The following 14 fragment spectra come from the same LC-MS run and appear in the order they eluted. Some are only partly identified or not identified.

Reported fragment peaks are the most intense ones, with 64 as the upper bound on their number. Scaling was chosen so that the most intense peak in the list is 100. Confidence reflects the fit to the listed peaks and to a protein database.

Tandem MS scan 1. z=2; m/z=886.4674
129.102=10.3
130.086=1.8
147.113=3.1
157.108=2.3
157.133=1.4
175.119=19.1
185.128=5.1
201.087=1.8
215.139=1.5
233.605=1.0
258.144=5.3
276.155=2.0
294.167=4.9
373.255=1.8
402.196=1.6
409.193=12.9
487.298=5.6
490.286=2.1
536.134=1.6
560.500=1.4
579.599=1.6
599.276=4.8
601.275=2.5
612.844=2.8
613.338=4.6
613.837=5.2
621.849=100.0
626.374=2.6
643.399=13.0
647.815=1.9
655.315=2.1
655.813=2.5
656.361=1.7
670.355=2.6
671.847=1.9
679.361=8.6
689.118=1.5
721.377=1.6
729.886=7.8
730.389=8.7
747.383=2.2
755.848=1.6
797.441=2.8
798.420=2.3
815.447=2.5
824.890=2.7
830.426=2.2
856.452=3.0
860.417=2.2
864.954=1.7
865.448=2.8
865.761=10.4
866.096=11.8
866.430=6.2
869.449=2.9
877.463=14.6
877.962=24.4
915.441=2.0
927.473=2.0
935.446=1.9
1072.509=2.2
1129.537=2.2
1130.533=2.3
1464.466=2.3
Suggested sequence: no confident match

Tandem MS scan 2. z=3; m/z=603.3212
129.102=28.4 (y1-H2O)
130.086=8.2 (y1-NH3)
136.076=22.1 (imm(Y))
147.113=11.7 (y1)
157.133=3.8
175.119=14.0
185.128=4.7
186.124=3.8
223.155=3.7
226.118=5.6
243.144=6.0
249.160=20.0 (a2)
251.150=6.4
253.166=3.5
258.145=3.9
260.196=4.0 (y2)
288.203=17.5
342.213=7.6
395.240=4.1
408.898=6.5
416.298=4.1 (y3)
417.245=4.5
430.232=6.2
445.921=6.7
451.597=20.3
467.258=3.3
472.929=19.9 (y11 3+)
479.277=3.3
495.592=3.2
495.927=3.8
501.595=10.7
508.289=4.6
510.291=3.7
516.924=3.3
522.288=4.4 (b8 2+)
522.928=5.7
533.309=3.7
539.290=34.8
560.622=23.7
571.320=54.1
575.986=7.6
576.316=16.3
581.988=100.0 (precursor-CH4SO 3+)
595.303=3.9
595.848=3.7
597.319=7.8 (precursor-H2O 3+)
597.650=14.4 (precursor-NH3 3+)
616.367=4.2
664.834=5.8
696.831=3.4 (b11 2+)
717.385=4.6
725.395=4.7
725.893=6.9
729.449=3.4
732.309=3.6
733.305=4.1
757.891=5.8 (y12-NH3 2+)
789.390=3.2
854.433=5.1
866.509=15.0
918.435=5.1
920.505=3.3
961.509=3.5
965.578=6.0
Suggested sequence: YIDLRRPEM(+15.99)SDRIK
Est. probability: 70%
Lower-ranked matches: nothing close

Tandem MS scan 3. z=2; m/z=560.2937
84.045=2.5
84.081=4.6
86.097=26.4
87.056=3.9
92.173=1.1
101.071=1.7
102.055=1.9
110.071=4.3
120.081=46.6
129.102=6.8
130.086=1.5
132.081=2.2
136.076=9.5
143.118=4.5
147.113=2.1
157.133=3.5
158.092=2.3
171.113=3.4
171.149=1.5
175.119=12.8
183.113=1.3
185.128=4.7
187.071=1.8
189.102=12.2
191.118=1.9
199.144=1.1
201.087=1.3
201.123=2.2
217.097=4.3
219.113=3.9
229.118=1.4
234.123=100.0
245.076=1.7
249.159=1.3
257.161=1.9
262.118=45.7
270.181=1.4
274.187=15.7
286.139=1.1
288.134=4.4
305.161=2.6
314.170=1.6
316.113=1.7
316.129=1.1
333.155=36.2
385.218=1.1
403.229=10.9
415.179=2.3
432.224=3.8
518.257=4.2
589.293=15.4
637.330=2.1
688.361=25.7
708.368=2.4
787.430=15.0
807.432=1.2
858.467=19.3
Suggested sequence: no confident match

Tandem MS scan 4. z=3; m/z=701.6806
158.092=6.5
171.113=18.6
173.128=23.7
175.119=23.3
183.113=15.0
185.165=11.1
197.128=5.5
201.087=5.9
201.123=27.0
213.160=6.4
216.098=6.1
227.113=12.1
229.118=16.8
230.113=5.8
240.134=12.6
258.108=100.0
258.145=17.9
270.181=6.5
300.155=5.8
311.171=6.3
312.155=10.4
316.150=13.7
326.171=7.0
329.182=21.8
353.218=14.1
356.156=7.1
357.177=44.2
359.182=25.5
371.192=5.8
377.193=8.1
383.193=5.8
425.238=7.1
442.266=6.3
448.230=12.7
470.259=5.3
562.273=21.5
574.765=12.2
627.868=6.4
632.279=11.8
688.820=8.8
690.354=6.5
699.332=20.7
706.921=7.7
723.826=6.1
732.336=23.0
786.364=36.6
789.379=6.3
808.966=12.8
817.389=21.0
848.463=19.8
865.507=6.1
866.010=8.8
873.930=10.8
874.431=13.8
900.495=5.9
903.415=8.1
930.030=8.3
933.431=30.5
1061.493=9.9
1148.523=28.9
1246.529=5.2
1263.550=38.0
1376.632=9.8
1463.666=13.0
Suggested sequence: no peptide assigned

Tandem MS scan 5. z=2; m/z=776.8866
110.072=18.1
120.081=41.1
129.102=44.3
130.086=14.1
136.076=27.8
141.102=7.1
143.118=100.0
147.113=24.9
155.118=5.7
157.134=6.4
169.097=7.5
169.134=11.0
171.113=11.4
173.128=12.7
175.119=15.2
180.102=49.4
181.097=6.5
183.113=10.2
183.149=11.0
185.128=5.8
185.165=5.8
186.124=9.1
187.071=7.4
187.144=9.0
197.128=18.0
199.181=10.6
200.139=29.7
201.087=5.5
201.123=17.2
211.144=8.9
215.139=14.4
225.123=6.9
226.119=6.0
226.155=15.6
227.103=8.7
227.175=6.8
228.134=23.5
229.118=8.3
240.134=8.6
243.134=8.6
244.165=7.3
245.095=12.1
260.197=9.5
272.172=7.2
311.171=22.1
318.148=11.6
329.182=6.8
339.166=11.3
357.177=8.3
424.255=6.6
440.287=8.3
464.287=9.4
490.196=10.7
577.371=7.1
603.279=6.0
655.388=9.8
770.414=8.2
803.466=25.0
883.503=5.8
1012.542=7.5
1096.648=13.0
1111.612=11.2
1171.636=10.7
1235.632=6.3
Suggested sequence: unknown

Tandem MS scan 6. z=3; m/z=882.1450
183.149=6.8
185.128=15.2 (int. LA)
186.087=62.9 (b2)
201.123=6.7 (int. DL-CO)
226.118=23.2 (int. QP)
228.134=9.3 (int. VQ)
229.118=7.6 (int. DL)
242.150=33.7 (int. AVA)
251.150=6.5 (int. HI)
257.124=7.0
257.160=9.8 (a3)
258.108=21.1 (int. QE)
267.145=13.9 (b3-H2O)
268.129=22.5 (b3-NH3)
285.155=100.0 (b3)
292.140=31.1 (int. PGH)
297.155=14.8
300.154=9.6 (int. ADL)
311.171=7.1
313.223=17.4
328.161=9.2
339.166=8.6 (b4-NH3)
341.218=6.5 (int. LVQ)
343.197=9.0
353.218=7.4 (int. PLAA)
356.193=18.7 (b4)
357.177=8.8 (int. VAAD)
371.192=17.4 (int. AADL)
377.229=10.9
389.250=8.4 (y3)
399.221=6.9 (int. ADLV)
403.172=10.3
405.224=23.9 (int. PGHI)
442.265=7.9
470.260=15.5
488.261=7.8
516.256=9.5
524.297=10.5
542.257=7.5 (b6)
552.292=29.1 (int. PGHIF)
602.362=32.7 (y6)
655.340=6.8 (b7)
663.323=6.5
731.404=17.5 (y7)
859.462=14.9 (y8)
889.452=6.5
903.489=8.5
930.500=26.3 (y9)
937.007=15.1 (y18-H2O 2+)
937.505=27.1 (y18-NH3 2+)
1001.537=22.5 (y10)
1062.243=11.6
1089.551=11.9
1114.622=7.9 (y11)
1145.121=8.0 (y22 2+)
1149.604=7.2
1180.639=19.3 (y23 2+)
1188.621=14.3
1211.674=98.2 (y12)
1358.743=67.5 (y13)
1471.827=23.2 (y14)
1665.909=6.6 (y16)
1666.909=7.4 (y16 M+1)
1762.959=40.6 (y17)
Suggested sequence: NAVAADLVQPGHIFPLAAQEGGVLTR
Est. probability: 99%
Lower-ranked matches: nothing close
Mods: none; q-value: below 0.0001; Order taken from the database: N1-A2, A5-D6, V8-Q9, G11-H12, G21-V23, L24-R26

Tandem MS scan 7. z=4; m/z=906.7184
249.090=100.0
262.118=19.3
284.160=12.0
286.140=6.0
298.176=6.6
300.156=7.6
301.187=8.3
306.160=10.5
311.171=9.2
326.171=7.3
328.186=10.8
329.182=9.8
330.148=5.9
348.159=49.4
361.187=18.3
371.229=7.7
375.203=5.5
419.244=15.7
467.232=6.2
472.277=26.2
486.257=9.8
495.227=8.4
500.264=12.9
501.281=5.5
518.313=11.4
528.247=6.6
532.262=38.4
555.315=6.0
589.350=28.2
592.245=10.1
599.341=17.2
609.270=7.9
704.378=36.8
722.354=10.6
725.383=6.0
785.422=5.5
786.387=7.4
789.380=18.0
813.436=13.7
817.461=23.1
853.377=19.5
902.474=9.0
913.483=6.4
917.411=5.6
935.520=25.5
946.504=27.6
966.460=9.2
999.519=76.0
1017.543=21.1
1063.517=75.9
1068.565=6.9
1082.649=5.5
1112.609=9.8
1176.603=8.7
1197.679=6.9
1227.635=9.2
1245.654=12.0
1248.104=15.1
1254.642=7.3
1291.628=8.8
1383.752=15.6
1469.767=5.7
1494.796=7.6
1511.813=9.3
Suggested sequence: not identified

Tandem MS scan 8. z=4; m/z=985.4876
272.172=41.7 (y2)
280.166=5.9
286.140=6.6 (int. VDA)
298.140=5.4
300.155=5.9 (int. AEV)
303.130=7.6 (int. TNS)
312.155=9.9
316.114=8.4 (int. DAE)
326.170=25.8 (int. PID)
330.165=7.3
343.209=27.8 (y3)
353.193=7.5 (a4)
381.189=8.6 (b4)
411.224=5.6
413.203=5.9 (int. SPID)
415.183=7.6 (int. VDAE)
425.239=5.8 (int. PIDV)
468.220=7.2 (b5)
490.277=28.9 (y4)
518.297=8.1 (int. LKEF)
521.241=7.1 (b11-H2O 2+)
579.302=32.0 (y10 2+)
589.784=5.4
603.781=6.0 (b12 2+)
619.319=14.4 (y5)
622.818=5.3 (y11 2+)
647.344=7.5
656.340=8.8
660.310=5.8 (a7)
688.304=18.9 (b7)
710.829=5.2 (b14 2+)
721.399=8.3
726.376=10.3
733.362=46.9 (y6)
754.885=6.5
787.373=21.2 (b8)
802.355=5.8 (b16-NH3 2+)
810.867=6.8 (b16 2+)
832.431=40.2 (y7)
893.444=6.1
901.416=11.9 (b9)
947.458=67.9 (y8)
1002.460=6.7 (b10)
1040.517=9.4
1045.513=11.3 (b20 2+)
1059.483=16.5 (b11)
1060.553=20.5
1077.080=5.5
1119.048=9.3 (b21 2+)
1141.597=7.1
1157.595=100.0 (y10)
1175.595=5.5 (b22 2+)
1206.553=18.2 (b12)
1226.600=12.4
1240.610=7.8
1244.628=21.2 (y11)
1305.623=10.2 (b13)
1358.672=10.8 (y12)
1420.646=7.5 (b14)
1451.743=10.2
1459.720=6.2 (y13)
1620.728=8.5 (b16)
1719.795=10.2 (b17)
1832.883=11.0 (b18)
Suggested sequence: VSGHSGYVNTGFVDAEVLKEFLETNSPIDVNEFAPR selected as M+1
Est. probability: 90%
Lower-ranked matches: nothing close
Mods: none; Order taken from the database: V1-H4, G6-Y7, A15-E16, K19-E20, P27-I28, P35-R36

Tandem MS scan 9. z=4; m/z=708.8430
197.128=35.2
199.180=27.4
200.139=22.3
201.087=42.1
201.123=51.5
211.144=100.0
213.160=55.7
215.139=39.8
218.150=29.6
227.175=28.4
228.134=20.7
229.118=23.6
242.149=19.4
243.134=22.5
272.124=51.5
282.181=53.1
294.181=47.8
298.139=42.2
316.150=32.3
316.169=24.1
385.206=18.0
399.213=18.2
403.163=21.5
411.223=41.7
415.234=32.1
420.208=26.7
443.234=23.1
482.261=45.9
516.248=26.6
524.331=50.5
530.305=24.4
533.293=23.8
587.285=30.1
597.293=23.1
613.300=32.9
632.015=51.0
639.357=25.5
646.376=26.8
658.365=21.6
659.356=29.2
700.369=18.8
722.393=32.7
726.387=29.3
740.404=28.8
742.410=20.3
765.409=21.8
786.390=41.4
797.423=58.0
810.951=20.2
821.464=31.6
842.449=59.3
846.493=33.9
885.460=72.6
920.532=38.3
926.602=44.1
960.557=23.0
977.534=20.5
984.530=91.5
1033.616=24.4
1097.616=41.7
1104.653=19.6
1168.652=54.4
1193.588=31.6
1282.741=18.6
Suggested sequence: no reliable match

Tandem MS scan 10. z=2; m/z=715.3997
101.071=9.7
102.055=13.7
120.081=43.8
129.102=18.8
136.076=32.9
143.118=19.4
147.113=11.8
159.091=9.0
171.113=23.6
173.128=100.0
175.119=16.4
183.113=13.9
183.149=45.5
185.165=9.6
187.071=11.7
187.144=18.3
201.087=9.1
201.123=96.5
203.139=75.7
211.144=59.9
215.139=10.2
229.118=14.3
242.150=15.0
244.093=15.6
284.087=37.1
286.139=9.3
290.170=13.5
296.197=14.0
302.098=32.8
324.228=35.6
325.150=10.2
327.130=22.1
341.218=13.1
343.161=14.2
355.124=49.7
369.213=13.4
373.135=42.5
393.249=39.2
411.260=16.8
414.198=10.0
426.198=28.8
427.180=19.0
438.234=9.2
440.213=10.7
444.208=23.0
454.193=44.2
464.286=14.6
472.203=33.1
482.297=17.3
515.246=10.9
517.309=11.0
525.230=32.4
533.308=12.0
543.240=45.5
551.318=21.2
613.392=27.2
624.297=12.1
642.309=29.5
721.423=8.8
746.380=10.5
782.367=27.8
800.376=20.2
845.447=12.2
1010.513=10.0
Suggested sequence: unassigned

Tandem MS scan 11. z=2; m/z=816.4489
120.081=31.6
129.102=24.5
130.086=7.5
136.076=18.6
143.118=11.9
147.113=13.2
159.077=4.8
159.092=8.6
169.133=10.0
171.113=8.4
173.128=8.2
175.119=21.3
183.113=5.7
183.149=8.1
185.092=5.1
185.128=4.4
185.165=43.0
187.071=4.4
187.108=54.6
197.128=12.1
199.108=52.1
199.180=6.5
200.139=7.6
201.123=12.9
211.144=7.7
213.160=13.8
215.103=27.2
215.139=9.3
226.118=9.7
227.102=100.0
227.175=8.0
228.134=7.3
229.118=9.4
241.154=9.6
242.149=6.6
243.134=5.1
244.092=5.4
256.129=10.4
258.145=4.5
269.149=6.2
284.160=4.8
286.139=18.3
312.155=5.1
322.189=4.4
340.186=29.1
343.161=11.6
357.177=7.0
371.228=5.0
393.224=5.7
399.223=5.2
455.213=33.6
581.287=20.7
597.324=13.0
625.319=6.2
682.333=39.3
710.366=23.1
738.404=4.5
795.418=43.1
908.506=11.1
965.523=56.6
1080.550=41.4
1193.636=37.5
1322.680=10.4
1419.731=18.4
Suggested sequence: unidentified

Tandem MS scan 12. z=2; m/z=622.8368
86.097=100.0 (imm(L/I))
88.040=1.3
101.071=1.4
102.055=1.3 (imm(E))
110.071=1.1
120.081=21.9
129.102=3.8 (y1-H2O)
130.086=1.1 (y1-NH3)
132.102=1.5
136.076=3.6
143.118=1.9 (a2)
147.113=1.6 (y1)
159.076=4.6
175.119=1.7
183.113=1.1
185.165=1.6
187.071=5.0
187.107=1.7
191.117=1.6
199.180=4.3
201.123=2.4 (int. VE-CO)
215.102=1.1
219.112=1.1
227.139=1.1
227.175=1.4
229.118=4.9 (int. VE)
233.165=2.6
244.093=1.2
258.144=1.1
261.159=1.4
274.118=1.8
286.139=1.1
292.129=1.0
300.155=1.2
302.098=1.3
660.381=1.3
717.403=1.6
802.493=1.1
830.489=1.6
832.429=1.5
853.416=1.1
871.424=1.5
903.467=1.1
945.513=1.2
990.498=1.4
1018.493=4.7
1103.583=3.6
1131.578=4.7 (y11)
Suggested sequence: IGANLGNVEMVK
Est. probability: 25%
Lower-ranked matches: nothing close

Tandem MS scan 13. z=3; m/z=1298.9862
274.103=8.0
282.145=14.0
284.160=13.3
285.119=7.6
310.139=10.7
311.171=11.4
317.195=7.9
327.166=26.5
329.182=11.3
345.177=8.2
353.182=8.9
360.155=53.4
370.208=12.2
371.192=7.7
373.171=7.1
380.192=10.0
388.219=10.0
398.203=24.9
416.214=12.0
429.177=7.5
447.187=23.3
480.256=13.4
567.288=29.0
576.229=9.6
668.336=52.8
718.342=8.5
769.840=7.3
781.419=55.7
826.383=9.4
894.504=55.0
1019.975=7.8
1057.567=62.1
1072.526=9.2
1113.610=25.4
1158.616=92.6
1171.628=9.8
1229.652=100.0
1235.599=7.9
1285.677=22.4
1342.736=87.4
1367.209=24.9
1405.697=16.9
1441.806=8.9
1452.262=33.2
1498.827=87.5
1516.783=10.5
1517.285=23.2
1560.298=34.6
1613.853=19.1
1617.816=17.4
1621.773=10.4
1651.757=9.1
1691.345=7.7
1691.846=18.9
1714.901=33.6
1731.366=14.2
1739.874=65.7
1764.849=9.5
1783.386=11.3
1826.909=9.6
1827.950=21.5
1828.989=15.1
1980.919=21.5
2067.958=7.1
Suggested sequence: no confident match

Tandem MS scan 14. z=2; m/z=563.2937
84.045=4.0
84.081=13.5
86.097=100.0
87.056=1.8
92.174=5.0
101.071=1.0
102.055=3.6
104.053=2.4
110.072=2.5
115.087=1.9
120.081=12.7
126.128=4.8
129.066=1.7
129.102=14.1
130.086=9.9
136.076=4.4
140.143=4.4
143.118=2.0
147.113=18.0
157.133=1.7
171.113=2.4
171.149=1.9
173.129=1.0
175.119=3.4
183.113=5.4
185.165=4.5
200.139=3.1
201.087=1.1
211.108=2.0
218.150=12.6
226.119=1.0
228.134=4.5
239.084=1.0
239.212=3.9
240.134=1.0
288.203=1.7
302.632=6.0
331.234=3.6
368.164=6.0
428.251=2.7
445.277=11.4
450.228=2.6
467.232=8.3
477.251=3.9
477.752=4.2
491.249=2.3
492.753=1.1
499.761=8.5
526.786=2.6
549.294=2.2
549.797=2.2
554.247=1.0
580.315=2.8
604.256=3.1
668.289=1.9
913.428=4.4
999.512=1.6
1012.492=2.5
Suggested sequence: no reliable match

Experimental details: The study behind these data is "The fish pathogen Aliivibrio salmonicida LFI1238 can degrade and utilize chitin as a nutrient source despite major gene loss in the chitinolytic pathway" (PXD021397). Source species: Aliivibrio salmonicida LFI1238. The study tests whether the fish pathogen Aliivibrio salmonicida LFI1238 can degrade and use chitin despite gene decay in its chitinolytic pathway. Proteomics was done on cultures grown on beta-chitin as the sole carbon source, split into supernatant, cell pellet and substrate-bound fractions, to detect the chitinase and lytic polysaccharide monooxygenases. Sample details: strain: LFI1238; medium: minimal medium with 1% beta-chitin as sole carbon source; time: mid-exponential phase. The enzyme used for digestion was trypsin. Fragmentation by HCD; spectra measured on Q Exactive.